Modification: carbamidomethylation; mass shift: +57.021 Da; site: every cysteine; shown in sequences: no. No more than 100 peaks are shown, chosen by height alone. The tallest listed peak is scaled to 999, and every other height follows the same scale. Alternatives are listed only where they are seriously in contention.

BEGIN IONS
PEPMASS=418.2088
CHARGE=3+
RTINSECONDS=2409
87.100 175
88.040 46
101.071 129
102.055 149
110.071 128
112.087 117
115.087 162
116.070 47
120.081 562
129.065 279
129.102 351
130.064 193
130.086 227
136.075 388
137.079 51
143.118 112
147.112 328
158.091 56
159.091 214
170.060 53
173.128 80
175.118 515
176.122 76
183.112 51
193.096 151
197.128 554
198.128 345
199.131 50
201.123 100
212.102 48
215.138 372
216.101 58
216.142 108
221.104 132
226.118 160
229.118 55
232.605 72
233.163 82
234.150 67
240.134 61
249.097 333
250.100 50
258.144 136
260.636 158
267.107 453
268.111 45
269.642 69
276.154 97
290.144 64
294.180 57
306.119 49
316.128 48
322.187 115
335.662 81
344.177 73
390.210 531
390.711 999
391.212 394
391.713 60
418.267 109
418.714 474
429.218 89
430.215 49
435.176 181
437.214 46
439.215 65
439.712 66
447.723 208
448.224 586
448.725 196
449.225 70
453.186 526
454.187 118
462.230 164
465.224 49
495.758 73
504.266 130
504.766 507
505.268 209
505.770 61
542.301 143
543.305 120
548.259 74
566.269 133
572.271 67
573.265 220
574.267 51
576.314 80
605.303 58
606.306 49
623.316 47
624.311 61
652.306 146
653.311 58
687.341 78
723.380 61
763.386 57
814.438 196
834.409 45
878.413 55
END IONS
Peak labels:
* 147.112 = y1
* 276.154 = y2
* 462.230 = y3
* 687.341 = y5
* 344.177 = y5 2+
* 267.107 = b2
* 453.186 = b3
* 566.269 = b4
* 129.102 = y1-H2O
* 130.086 = y1-NH3
* 258.144 = y2-H2O
* 573.265 = y4-NH3
* 335.662 = y5-NH3 2+
* 249.097 = b2-H2O
* 435.176 = b3-H2O
* 548.259 = b4-H2O
* 102.055 = a1
* 101.071 = immonium Q
* 110.071 = immonium H
* 159.091 = immonium W
* 250.100 = b2-H2O isotope
* 268.111 = b2 isotope
* 454.187 = b3 isotope
* 574.267 = y4-NH3 isotope
ID: EHWLPQWEK (99%)
Share of listed intensity explained: 26%; Bonds covered: 6 of 8; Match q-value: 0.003; Protein match: 3-beta hydroxysteroid dehydrogenase/isomerase domain-containing protein (PTTT1_LOCUS23443, A0A8J9X4Z7); Protein's organism: Phaeodactylum tricornutum; Residues the ladder does not order: E1-H2, P5-Q6

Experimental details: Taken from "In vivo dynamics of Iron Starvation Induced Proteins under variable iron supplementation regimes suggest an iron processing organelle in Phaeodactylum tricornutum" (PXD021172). Organism of origin: Phaeodactylum tricornutum. Sample conditions: material: cells. Proteolytic enzyme: trypsin. The mass spectrometer used for acquisition was Q Exactive Plus.